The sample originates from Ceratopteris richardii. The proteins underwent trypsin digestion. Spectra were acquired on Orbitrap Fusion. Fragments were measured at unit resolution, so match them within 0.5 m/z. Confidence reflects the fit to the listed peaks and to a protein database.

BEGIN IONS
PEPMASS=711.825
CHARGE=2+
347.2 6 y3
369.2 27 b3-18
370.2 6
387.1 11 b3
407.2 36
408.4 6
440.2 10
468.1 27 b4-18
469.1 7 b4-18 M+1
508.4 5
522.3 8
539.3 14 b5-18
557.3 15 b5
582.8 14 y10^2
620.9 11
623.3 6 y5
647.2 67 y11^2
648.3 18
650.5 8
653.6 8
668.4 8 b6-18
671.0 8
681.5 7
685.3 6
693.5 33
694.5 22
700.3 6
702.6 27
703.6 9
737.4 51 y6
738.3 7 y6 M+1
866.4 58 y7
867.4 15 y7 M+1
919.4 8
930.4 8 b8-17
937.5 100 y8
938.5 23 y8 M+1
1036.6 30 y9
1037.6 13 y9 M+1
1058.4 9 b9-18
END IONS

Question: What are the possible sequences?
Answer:
#1 EEQVAENM[Oxidation]ESLK, probability 0.99

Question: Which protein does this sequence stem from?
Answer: NADP-dependent oxidoreductase domain-containing protein (KP509_39G025400, A0A8T2PZL6), residues 298 to 309.

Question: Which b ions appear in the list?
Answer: b3 and b5.

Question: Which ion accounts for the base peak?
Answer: The ion at m/z 937.5 is y8, corresponding to the last 8 residues (AENMESLK), charge 1+.